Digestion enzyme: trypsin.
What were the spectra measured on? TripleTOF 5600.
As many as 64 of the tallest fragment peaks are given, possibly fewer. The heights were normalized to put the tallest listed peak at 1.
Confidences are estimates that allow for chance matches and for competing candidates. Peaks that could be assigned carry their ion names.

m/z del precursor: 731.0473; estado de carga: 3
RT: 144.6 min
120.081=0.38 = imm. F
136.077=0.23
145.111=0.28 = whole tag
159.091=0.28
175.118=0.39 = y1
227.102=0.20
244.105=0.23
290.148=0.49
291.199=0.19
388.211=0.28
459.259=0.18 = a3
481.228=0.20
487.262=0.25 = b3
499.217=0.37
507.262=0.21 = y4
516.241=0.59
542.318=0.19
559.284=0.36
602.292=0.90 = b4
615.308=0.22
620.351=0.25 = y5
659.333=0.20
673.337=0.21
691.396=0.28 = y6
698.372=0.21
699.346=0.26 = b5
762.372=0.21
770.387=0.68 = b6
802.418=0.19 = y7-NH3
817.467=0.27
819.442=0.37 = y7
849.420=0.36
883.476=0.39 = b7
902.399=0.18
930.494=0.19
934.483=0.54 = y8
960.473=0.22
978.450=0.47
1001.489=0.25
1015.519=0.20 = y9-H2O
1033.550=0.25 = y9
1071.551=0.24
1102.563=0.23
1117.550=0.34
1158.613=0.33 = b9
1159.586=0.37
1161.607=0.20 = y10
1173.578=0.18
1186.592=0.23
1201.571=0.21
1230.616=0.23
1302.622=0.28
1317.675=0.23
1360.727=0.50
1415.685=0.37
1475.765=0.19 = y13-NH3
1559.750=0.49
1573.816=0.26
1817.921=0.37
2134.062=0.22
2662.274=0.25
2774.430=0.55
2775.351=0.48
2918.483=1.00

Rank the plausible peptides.
[iTRAQ4plex]-DQVDPALFQVDQAIFNAR
Match confidence: 0.99